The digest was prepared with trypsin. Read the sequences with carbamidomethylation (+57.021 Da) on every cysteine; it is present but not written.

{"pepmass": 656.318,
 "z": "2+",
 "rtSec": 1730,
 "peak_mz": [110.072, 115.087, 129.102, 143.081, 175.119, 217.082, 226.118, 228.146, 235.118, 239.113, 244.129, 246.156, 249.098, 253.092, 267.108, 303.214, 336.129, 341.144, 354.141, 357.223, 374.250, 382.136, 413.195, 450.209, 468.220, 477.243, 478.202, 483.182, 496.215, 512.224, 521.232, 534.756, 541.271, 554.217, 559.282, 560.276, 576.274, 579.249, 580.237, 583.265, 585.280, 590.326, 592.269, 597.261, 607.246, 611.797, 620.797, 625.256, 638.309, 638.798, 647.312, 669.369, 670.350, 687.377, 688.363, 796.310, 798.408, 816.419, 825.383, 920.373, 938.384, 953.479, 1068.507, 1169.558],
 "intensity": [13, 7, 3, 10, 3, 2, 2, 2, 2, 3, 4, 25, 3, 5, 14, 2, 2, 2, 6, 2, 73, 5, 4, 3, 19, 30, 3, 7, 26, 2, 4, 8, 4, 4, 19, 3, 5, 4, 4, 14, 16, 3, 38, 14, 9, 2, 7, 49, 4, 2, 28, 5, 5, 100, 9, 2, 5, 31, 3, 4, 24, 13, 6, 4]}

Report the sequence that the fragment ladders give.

Precursor: m/z 656.318; charge: 2+; neutral mass: 1310.621 Da.

For the y series, read from the C-terminus and start from water plus a proton (19.018):
y2 303.214: +284.196 = possibly K + R
y3 374.250: +71.036 = A
y5 590.326: +216.076 = possibly D + T, or E + S
y6 687.377: +97.051 = P
y7 816.419: +129.042 = E
y8 953.479: +137.060 = H
y9 1068.507: +115.028 = D
y10 1169.558: +101.051 = T
From the final y ion to the whole peptide (MH+): 142.07 = a mass that would fit A + A

Reading from the N-terminal end, the b series starts at a proton (1.007):
b2 143.081: +142.074 = a mass that would fit A + A
b3 244.129: +101.048 = T
b5 496.215: +252.086 = possibly D + H
b6 625.256: +129.041 = E
b 938.384: +313.128 = an unresolved gap
Subtracting water and the last b ion from MH+: 355.23 = an unresolved gap

From these steps alone: <gap 142.074>TDHEP<gap 216.076>A<gap 284.196>.

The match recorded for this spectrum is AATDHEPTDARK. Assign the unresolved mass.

The gap of 142.074 is AA, calculated 142.074.
The gap of 216.076 is TD, calculated 216.075.
The gap of 284.196 is RK, calculated 284.196.
Peptide mass: 1310.621 Da (calculated).

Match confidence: very strong
Fragment assignments: {"303.21": "y2", "374.25": "y3", "590.33": "y5", "687.38": "y6", "816.42": "y7", "953.48": "y8", "477.24": "y8^2", "1068.51": "y9", "534.76": "y9^2", "1169.56": "y10", "585.28": "y10^2", "620.80": "y11^2", "143.08": "b2", "244.13": "b3", "496.22": "b5", "625.26": "b6", "938.38": "b9", "583.27": "b11^2", "129.10": "y1-H2O", "357.22": "y3-NH3", "669.37": "y6-H2O", "670.35": "y6-NH3", "798.41": "y7-H2O", "576.27": "y10-H2O^2", "611.80": "y11-H2O^2", "226.12": "b3-H2O", "341.14": "b4-H2O", "478.20": "b5-H2O", "607.25": "b6-H2O", "920.37": "b9-H2O", "115.09": "a2", "468.22": "a5", "597.26": "a6", "647.31": "p-H2O^2", "217.08": "int(TD)", "228.15": "int(AR)", "239.11": "int(HE-CO)", "249.10": "int(HE-H2O)", "253.09": "int(DH)", "267.11": "int(HE)", "336.13": "int(TDH-H2O)", "354.14": "int(TDH)", "382.14": "int(DHE)", "483.18": "int(TDHE)", "541.27": "int(PTDAR)", "110.07": "imm H"}